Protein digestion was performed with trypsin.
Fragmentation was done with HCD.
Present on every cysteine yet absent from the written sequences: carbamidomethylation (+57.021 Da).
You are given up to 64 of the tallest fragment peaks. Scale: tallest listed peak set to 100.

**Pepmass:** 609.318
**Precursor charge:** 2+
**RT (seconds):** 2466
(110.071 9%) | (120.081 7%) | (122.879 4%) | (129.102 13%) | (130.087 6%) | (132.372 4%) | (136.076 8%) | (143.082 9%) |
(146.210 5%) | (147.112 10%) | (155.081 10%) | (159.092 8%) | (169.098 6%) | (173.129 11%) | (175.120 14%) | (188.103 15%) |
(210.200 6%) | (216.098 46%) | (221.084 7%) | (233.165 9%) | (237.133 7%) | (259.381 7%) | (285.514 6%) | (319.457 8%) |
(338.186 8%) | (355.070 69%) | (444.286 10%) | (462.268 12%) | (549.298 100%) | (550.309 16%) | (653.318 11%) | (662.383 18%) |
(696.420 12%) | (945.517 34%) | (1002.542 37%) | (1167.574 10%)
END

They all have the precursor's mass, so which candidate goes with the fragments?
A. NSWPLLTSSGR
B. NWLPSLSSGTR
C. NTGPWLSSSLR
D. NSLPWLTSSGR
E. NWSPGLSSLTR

Candidate C: NTGPWLSSSLR. Matched ions (b and y): 1 for A, 1 for B, 7 for C, 1 for D and 1 for E.

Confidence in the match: confident
Annotation: 155.08 = internal GP; 159.09 = imm(W); 175.12 = y1; 188.10 = a2; 216.10 = b2; 462.27 = y4; 549.30 = y5; 662.38 = y6; 945.52 = y8; 1002.54 = y9